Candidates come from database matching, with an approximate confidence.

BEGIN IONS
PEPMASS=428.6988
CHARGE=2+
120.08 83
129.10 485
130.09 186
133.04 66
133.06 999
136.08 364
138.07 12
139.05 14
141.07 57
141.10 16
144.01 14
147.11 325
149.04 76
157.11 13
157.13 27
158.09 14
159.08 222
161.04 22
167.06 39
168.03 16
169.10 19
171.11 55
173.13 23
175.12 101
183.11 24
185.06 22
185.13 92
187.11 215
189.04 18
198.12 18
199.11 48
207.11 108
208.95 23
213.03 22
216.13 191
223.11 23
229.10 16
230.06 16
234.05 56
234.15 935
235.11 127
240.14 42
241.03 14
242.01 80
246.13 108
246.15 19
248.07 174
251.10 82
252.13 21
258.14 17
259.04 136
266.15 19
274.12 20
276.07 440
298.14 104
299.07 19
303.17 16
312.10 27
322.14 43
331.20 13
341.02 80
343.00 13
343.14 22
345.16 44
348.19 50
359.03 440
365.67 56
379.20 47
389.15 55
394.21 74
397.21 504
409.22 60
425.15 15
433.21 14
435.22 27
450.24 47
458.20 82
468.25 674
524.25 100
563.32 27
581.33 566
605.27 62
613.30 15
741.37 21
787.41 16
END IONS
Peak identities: y1 (147.11), y2 (234.15), y3 (397.21), y4 (468.25), y5 (581.33), y6 (741.37), b2 (276.07), b3 (389.15), y1-H2O (129.10), y1-NH3 (130.09), y2-H2O (216.13), y3-H2O (379.20), y4-H2O (450.24), y5-H2O (563.32), a2 (248.07), int. LA-CO (157.13), int. LA (185.13), int. AY-CO (207.11), int. YS-CO (223.11), int. AY (235.11), int. C[+57.0215]L-CO (246.13), int. YS (251.10), int. C[+57.0215]L (274.12), int. AYS (322.14), int. C[+57.0215]LA (345.16), int. LAY (348.19), int. LAYS (435.22), immonium C(cam) (133.04), immonium Y (136.08)
Sequence: DC[+57.0215]LAYSK
Confidence in the match: 99%
Chemical formula: C36H57N9O13S | Monoisotopic mass: 855.3797 Da | Mass error: +4.0 ppm | Share of listed intensity explained: 60% | Cleavages seen: 6 of 6 | Neutral mass: 855.383 Da | Stretches of unproven order: none

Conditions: Sample organism: Arabidopsis thaliana. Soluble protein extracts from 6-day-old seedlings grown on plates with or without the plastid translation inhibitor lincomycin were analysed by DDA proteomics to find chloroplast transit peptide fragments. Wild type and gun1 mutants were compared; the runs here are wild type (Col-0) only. Conditions of this sample: strain: Col-0; genotype: wild type; material: seedlings (cotyledons); treatment: none (no lincomycin); time: 6 days after sowing; extract: soluble protein fraction. Peptides were produced with trypsin as the protease. The instrument in this experiment was Q Exactive.